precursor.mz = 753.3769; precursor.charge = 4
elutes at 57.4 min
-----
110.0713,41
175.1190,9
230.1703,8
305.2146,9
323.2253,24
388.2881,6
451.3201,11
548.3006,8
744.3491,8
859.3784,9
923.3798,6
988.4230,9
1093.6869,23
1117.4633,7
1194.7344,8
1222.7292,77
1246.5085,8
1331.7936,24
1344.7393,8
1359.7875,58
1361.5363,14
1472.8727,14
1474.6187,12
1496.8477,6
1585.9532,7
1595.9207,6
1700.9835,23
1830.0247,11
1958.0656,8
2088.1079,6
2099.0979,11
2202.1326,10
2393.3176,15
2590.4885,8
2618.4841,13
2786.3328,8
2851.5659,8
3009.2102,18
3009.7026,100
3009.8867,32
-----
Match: [TMTpro]-ENIK[TMTpro]EHLLDEEEDEEEVM[Oxidation]R
How sure: 99%
PTMs: a TMTpro tag on the N-terminus, a TMTpro tag on K4 and oxidation on M18
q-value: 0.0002
Species: Rattus norvegicus
Order not fixed by the main ion series: E1-N2, I3-K4, D13-M18
Annotated peaks: immonium H at 110.0713, y1 at 175.1190, tag ion at 305.2146, b2 at 548.3006, y6-CH4SO at 744.3491, y7-CH4SO at 859.3784, y7 at 923.3798, y8-CH4SO at 988.4230, b4 at 1093.6869, y9-CH4SO at 1117.4633, a5 at 1194.7344, b5 at 1222.7292, y10-CH4SO at 1246.5085, a6 at 1331.7936, b6 at 1359.7875, y11-CH4SO at 1361.5363, b7 at 1472.8727, y12-CH4SO at 1474.6187, b8 at 1585.9532, b9 at 1700.9835, b10 at 1830.0247, b12 at 2088.1079

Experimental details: The sample derives from Rattus norvegicus. Experimental condition: material: hippocampus; time: aged (70 weeks old at start); tmt mix: ethanol gavage and water gavage rats; fraction: 11. Peptides were generated by digestion with trypsin. Source instrument: Q Exactive HF.